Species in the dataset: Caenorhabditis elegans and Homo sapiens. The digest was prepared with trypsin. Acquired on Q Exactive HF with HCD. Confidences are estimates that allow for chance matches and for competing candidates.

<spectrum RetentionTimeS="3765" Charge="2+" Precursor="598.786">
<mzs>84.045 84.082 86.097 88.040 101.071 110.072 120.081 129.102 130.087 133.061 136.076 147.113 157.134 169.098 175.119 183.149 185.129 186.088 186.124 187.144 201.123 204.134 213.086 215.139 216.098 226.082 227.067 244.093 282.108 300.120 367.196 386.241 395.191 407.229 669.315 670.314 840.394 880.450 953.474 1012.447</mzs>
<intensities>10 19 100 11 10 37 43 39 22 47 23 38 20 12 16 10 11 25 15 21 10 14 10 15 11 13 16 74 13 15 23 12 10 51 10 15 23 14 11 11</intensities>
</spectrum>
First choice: DQIGSSAMPYK [90%]
Mods: none; Calculated mass: 1195.5543 Da; Share of listed intensity explained: 52%; Bond coverage: 4 of 10; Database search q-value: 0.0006; Protein: Adenylosuccinate lyase (adsl-1, Q21774); Residues: 281-291; Measured neutral mass: 1195.557 Da; Residues whose order the peaks leave open: D1-Q2, G4-M8, P9-Y10
Peak assignments: imm L/I 86.097; b(2) 244.093; y(3) 407.229; y(1)-H2O 129.102; y(1) 147.113; y(8) 840.394; imm Y 136.076; y(1)-NH3 130.087; imm K-NH3 84.082; b(2)-NH3 227.067; b(2)-H2O 226.082; a(1) 88.040; y(9) 953.474; a(2) 216.098; imm Q 101.071; imm Q-NH3 84.045